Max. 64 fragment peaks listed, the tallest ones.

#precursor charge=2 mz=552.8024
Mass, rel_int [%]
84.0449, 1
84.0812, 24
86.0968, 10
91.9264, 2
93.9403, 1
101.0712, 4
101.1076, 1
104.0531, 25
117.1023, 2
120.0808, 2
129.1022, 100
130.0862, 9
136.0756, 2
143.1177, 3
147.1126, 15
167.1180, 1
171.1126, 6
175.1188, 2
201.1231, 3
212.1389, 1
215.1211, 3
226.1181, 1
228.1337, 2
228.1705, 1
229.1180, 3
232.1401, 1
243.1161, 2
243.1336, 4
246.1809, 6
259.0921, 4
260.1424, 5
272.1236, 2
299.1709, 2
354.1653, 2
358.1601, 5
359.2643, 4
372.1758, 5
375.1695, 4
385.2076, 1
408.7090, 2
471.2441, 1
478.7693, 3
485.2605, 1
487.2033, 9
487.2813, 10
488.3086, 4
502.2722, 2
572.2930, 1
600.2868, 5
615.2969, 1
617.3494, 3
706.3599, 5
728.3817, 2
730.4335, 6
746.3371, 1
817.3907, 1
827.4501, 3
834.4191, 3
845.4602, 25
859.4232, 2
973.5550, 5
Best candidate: MKDLEELVK
Confidence: 0.99
Monoisotopic mass: 1103.5896 Da | Precursor mass error: +0.5 ppm | Share of listed intensity explained: 80% | Bonds covered: 8 of 8
Ion assignments:
147.1126,y1
246.1809,y2
359.2643,y3
488.3086,y4
617.3494,y5
730.4335,y6
845.4602,y7
973.5550,y8
487.2813,y8^2+
260.1424,b2
375.1695,b3
746.3371,b6
859.4232,b7
129.1022,y1-H2O
130.0862,y1-NH3
228.1705,y2-H2O
827.4501,y7-H2O
478.7693,y8-NH3^2+
243.1161,b2-NH3
354.1653,internal LEE-H2O
358.1601,internal DLE
372.1758,internal LEE
471.2441,internal EELV
485.2605,internal LEEL
487.2033,internal DLEE
84.0449,immonium E-H2O
84.0812,immonium K-NH3
86.0968,immonium L/I
101.1076,immonium K
104.0531,immonium M

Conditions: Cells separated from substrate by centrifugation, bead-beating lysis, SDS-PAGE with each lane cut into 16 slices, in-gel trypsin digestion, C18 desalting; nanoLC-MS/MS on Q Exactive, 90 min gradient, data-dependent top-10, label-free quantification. The sample: organism: SEM1b microbial consortium (Ruminiclostridium thermocellum, Coprothermobacter proteolyticus, Methanothermobacter thermautotrophicus and others); material: cells from culture; medium: spruce cellulose medium; time: 13 h. The protease here was trypsin. Instrument used: Q Exactive. Fragmentation used: HCD.